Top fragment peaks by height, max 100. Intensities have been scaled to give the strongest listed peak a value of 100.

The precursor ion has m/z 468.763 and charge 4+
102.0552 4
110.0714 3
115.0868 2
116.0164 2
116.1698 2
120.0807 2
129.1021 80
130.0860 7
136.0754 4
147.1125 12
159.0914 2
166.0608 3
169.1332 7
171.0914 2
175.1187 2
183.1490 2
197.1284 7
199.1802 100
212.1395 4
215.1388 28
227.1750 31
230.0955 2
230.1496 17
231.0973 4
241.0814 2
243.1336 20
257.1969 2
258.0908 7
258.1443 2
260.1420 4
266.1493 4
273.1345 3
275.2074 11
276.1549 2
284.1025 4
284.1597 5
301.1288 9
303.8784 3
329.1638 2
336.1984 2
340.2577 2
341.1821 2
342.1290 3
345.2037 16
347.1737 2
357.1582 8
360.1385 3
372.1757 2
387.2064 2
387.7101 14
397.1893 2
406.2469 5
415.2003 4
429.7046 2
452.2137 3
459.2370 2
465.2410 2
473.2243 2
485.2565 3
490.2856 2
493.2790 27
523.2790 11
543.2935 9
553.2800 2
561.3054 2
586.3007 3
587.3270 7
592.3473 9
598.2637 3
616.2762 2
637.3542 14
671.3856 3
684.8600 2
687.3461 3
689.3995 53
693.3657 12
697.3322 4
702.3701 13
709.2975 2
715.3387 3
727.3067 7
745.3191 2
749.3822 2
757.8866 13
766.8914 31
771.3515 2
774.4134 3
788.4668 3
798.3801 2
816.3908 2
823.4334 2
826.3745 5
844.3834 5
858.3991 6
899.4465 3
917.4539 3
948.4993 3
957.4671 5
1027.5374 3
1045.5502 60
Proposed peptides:
1. LIIEETKPC[Carbamidomethyl]VPVSMKK [confident, 99%]
Calculated mass: 1871.0260 Da | Share of listed intensity explained: 80% | Protein: Ankyrin-3 (ANK3, Q12955) | Position in protein: 4313-4328 | Observed mass: 1871.023 Da
Annotated peaks: 147.1125 y1 | 275.2074 y2 | 406.2469 y3 | 493.2790 y4 | 592.3473 y5 | 689.3995 y6 | 345.2037 y6^2+ | 788.4668 y7 | 948.4993 y8 | 1045.5502 y9 | 523.2790 y9^2+ | 587.3270 y10^2+ | 702.3701 y12^2+ | 766.8914 y13^2+ | 823.4334 y14^2+ | 227.1750 b2 | 340.2577 b3 | 129.1021 y1-H2O | 130.0860 y1-NH3 | 257.1969 y2-H2O | 671.3856 y6-H2O | 336.1984 y6-H2O^2+ | 1027.5374 y9-H2O | 693.3657 y12-H2O^2+ | 757.8866 y13-H2O^2+ | 199.1802 a2 | 169.1332 int VP-CO | 197.1284 int VP | 212.1395 int TK-H2O | 215.1388 int IE-CO | 230.0955 int PC[Carbamidomethyl]-CO | 230.1496 int TK | 231.0973 int ET | 243.1336 int IE | 258.0908 int PC[Carbamidomethyl] | 260.1420 int MK | 266.1493 int PVS-H2O | 284.1597 int PVS | 329.1638 int SMK-H2O | 342.1290 int EET-H2O | 347.1737 int SMK | 357.1582 int PC[Carbamidomethyl]V | 360.1385 int EET | 372.1757 int IEE | 415.2003 int PVSM | 473.2243 int IEET | 485.2565 int IIEE | 543.2935 int PVSMK | 553.2800 int PC[Carbamidomethyl]VPV | 102.0552 immonium E

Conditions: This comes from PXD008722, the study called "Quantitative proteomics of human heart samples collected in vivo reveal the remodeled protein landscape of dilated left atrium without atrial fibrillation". Sample source (organism): Homo sapiens. Sample details: material: right atrium biopsy; clinical group: mitral valve regurgitation; fraction: 12. Cleaved with trypsin. Acquisition: HCD on Q Exactive.